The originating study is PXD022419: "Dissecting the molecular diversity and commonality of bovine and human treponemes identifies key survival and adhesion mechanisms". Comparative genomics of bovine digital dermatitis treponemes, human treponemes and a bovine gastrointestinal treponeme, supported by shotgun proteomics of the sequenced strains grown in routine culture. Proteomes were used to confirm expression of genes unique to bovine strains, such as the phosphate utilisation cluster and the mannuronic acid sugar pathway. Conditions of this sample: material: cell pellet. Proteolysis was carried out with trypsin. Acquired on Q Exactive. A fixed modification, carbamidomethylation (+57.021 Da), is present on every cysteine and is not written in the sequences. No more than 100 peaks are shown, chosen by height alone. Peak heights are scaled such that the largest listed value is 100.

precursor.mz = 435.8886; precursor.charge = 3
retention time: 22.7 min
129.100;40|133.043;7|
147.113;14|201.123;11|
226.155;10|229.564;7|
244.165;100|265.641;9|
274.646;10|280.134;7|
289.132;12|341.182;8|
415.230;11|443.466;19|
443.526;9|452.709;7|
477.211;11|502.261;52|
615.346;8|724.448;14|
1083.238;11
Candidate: CKTSVDLSGNPK
How sure: 99%
Modified residues: only the fixed ones | Formula: C53H92N16O20S | Theoretical neutral mass: 1304.6395 Da | Share of listed intensity explained: 67% | Cleavages seen: 7 of 11 | Precursor neutral mass: 1304.644 Da | Order taken from the database: C1-K2, T3-S4, V5-D6, G9-N10
Peak assignments:
y1: 147.113
y2: 244.165
y4: 415.230
y5: 502.261
y6: 615.346
b2: 289.132
b4: 477.211
y2-H2O: 226.155
y3-NH3: 341.182
b5-NH3²⁺: 280.134
a1: 133.043
int LS: 201.123